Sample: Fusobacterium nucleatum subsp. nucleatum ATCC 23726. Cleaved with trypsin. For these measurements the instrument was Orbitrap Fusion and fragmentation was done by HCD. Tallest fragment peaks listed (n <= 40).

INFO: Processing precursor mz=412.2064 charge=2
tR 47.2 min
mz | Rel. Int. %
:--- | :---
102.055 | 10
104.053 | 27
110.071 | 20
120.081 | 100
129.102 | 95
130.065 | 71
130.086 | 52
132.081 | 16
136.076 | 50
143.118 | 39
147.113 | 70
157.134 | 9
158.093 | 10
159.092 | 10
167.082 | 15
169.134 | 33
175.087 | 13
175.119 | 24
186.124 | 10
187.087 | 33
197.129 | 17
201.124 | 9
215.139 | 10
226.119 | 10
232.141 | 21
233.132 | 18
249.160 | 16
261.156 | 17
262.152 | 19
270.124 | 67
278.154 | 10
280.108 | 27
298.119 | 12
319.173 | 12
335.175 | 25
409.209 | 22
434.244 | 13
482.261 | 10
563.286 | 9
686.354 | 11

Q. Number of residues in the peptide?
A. Peptide length = 7 residues.

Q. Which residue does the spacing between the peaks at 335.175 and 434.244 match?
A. The gap amounts to 99.069; the matching residue is valine (V) at residue mass 99.068.

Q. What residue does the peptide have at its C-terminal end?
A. It is lysine (K).

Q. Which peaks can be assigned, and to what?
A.
147.113: y1+ +K
278.154: y2+ +M
335.175: y3+ +G
434.244: y4+ +V
563.286: y5+ +E
129.102: y1-H2O+
130.086: y1-NH3+
197.129: b2-CH4SO+
482.261: b5-CH4SO+
233.132: a2+
102.055: immonium E
104.053: immonium M

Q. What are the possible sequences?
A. M[Oxidation]LEVGMK (99%)

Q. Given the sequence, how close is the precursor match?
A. We calculate m/z 412.2063, so the error is +0.4 ppm.

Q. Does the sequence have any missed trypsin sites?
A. None present.

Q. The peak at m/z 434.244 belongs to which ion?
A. m/z 434.244 represents y4+, namely the last 4 residues (VGMK), charge 1+.